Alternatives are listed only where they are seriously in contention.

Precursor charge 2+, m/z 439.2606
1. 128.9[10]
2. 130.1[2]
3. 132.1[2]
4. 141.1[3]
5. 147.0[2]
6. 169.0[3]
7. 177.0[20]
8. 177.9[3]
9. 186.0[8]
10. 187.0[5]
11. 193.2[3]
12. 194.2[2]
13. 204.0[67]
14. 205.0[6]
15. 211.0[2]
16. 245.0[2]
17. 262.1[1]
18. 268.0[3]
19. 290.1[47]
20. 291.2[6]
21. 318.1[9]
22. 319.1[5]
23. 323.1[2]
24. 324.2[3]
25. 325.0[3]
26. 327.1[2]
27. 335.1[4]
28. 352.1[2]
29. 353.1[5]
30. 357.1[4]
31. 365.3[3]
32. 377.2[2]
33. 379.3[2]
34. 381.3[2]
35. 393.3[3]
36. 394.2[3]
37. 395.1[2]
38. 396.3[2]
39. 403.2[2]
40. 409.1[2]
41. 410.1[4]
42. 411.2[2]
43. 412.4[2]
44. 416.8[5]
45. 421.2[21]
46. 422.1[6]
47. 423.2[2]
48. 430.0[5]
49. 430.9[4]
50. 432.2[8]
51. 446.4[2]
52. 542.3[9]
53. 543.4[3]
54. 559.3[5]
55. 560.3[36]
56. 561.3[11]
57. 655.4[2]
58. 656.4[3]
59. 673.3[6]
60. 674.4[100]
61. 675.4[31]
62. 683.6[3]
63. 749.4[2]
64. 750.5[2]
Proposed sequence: (+57.02)-FIKIDGK (70%)
Identified fragments:
  128.9 y1-H2O
  177.0 a1
  186.0 y2-H2O
  204.0 y2
  290.1 a2
  318.1 b2
  319.1 y3
  432.2 y4
  542.3 b4-NH3 or y5-H2O
  559.3 b4
  560.3 y5
  561.3 y5 iso1
  673.3 y6
  674.4 b5
  675.4 b5 iso1

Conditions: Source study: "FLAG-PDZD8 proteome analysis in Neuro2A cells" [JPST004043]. The origin of the sample is Mus musculus. Anti-FLAG immunopurification from whole cell extracts, SDS-PAGE with silver staining, shotgun LC-MS/MS on an LTQ Orbitrap. Experimental condition: strain: Neuro2A; material: anti-FLAG immunoprecipitate from whole cell extract; extract: anti-FLAG affinity purification, SDS-PAGE. The peptides result from digestion with trypsin. Instrument: LTQ Orbitrap. Expect fragment mass errors of up to 0.5 m/z.